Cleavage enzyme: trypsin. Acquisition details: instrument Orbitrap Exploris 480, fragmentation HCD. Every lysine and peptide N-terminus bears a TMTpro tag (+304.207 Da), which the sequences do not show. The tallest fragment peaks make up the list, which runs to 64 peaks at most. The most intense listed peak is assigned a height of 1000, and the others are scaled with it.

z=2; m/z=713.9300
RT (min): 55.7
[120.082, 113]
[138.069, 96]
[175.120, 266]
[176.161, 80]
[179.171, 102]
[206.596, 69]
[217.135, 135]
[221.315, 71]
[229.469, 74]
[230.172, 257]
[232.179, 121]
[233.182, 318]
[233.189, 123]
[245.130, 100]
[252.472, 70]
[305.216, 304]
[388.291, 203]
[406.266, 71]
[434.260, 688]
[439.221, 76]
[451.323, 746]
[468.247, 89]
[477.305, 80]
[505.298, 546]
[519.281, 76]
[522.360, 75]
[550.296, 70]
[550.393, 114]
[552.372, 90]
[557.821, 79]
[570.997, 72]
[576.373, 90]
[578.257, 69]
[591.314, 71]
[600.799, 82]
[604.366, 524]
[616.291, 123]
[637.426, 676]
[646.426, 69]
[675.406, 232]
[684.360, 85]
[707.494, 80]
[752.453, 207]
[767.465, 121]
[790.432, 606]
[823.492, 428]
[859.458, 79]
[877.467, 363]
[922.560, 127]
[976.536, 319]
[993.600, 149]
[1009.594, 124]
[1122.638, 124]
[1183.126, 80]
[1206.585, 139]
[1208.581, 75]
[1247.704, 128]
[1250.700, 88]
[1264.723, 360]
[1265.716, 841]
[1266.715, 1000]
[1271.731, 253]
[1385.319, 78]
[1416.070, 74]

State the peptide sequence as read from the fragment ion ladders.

A neutral mass of 1425.845 Da follows from the precursor at m/z 713.9300 with charge 2+.

For the y series, read from the C-terminus and start from water plus a proton (19.018):
y1 451.323: +432.305 = K(+304.21)
y2 550.393: +99.070 = V
y3 637.426: +87.033 = S
y(n) 922.560: +285.134 = a gap that fits E + R, or V + W (order open)
y(n) 993.600: +71.040 = A
Gap from the last y ion to MH+: 433.25 = E with the terminal +304.21

b ions: N-terminus first, starting mass one proton (1.007):
b1 434.260: +433.253 = E with the terminal +304.21
b2 505.298: +71.038 = A
b(n) 790.432: +285.134 = a gap that fits E + R, or V + W (order open)
b(n) 877.467: +87.035 = S
b(n) 976.536: +99.069 = V
Mass difference, last b ion to MH+ minus H2O: 432.31 = K(+304.21)

Result: EA<gap 285.134>SVK, incomplete where a mass is shown.

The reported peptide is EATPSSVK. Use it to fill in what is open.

285.134 Da is TPS, whose residues add up to 285.132.
Whole peptide: calculated 1425.832 Da, measured 1425.845.

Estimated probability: 90%
Ion assignments: tag ion at 305.216; a1 at 406.266; b1 at 434.260; y1 at 451.323; a2 at 477.305; b2 at 505.298; y2 at 550.393; y3 at 637.426; b5 at 790.432; b6-H2O at 859.458; b6 at 877.467; y6 at 922.560; b7 at 976.536; y7 at 993.600